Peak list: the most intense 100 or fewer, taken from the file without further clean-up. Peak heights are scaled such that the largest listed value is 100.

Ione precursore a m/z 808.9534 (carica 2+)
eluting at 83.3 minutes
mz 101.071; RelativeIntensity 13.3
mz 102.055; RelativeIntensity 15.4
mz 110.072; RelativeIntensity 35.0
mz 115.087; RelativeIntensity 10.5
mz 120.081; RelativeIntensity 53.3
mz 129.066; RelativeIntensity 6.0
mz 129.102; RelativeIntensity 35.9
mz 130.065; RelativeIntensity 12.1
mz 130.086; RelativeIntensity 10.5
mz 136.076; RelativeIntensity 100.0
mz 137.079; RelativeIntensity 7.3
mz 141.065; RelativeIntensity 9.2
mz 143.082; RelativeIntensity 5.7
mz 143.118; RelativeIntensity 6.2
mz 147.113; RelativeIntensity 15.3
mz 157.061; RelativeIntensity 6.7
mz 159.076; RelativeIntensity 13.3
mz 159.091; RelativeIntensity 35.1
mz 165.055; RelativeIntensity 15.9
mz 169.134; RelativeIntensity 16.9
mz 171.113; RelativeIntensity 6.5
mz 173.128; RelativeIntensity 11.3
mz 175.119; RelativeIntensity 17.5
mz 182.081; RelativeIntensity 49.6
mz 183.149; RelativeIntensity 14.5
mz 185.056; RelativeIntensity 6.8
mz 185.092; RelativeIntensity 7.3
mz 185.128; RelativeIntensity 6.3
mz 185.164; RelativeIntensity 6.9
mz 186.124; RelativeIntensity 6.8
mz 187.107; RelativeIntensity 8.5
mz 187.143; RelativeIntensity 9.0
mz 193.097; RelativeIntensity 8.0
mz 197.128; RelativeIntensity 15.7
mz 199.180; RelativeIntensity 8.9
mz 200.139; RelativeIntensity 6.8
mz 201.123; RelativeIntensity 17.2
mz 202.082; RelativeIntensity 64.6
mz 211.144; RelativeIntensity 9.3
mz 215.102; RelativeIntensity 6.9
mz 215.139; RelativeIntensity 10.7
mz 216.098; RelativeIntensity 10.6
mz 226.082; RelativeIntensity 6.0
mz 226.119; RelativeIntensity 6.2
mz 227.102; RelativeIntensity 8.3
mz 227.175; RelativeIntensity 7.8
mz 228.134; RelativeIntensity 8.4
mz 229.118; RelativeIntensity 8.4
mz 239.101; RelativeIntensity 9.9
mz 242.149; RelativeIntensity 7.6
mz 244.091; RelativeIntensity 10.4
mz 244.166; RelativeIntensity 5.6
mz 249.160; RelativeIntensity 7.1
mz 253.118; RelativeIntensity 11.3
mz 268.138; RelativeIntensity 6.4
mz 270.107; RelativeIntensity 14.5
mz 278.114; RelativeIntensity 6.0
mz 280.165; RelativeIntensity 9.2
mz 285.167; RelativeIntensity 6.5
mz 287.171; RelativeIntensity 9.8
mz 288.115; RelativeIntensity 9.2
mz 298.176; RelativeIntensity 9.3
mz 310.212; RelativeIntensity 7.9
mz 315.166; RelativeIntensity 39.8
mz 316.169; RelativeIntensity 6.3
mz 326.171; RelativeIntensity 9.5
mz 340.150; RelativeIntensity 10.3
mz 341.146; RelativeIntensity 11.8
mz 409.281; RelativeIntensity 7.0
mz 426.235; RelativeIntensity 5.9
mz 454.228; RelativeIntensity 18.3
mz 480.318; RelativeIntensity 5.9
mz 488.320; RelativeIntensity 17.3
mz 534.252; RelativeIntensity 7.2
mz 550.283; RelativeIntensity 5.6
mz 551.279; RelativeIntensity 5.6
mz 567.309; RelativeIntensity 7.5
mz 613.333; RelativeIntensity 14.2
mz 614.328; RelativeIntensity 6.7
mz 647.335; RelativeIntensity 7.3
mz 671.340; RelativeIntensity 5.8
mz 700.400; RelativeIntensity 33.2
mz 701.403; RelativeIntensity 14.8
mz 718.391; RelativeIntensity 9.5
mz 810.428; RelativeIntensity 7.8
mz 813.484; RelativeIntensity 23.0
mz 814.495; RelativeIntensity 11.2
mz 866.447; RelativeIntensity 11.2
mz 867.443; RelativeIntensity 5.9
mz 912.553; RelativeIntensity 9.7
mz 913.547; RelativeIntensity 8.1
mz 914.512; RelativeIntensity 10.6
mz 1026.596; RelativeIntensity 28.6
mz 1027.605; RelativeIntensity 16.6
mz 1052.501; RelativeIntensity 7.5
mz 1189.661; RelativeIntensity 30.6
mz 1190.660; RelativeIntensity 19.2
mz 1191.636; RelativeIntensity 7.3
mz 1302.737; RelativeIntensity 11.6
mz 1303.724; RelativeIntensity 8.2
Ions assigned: 136.076 = Imm-Y, 202.082 = b2, 315.166 = b3, 700.400 = y6, 1189.661 = y10, 1026.596 = y9, 813.484 = y7, 1190.660 = y10 iso1, 175.119 = y1, 488.320 = y4, 1027.605 = y9 iso1, 701.403 = y6 iso1, 1302.737 = y11, 814.495 = y7 iso1, 287.171 = a3, 912.553 = y8, 326.171 = internal-LPD, 310.212 = internal-VLP, 137.079 = Imm-Y iso1, 185.056 = b2-NH3, 316.169 = b3 iso1
Putative IDs:
1. SNILYNVLPDIISR (prob. 99%)
Modifications: none; Elemental formula: C73H121N19O22; Source protein: Condensin complex subunit 1 (Cap-D2, Q9VAJ1); Species: Drosophila melanogaster; Neutral mass: 1615.892 Da

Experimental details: Species of origin: Drosophila melanogaster. Protein cleavage by trypsin. The peptide ions were fragmented by HCD; the mass spectrometer was Q Exactive.